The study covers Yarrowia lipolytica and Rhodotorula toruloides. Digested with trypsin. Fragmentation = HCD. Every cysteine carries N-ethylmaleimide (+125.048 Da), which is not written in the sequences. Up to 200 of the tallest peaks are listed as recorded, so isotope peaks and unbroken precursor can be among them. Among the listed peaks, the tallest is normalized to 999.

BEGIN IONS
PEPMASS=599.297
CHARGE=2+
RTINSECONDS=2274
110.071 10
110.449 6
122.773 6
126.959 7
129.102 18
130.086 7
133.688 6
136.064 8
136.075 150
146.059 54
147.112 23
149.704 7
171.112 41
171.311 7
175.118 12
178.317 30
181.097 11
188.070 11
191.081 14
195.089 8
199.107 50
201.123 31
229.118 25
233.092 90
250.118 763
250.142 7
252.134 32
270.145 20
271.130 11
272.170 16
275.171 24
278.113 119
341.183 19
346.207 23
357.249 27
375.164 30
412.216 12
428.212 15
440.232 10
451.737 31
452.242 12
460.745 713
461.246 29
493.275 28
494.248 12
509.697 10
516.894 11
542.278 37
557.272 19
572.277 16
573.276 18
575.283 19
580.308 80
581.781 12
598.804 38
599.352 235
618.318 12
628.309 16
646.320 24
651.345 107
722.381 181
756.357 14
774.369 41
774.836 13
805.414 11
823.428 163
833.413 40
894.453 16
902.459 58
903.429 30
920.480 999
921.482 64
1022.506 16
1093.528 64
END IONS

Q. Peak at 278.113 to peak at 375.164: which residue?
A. The spacing of 97.051 matches proline (P), whose residue mass is 97.053.

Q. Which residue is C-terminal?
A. Lysine, written K.

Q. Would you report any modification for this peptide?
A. No modifications to list.

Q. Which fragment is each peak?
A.
129.102	y1-H2O+
130.086	y1-NH3+
136.075	imm Y
147.112	y1+
171.112	int PT-CO
181.097	int PT-H2O
199.107	int PT
250.118	a2+
252.134	int PTA-H2O
270.145	int PTA
275.171	y2+
278.113	b2+
341.183	int PTAA
346.207	y3+
375.164	b3+
412.216	y8++
428.212	int PTAAS
451.737	y9-H2O++
452.242	y9-H2O++ isotope
460.745	y9++
461.246	y9++ isotope
493.275	y4+
542.278	y10++
575.283	int PTAASF
580.308	y5+
651.345	y6+
722.381	y7+
805.414	y8-H2O+
823.428	y8+
920.480	y9+
921.482	y9+ isotope

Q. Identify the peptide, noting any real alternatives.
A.
1) NYPTAASFAQK | 0.99

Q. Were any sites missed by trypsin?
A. None.

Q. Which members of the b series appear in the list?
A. b2 and b3.

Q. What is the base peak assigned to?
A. m/z 920.480 represents y9+, namely the last 9 residues (PTAASFAQK), charge 1+.